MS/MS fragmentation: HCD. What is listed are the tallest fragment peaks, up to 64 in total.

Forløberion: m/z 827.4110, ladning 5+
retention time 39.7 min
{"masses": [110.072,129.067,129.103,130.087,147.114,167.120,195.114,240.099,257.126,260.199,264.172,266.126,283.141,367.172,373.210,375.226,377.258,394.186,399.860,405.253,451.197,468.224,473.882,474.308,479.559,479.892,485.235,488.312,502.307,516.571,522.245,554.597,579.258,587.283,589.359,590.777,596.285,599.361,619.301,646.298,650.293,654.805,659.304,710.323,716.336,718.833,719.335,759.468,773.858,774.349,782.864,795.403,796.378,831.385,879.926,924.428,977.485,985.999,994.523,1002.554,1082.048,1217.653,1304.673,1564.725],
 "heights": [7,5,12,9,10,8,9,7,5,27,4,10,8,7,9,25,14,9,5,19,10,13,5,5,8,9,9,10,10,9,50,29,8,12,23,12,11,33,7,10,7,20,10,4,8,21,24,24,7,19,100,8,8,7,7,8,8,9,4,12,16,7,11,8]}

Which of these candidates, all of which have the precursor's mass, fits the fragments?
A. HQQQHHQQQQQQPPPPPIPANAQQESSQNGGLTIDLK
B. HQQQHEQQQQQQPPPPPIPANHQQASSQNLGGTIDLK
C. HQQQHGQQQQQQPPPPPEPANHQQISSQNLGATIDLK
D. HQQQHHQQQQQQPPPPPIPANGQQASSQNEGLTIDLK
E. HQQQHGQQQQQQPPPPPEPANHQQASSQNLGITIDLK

It is D, HQQQHHQQQQQQPPPPPIPANGQQASSQNEGLTIDLK.

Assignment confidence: good
Peak identities: 110.072 [imm(H)], 129.103 [y1-H2O], 130.087 [y1-NH3], 147.114 [y1], 167.120 [int PP-CO], 195.114 [int PP], 257.126 [int QQ], 260.199 [y2], 266.126 [b2], 283.141 [int PAN], 375.226 [y3], 394.186 [b3], 405.253 [int PPPI], 468.224 [int PANGQ], 479.559 [b11³⁺], 479.892 [b11³⁺+i], 488.312 [y4], 502.307 [int PPPPI], 522.245 [b4], 554.597 [b13³⁺], 589.359 [y5], 590.777 [b9²⁺], 596.285 [int PANGQQ], 599.361 [int PPPPPI], 619.301 [b15³⁺], 646.298 [b10-NH3²⁺], 654.805 [b10²⁺], 659.304 [b5], 710.323 [b11-NH3²⁺], 718.833 [b11²⁺], 719.335 [b11²⁺+i], 759.468 [y7], 773.858 [b12-H2O²⁺], 774.349 [b12-NH3²⁺], 782.864 [b12²⁺], 831.385 [b13²⁺], 879.926 [b14²⁺], 924.428 [b7], 977.485 [y19-NH3²⁺], 985.999 [y19²⁺], 1002.554 [y9], 1082.048 [b18²⁺], 1217.653 [y11], 1304.673 [y12], 1564.725 [b12]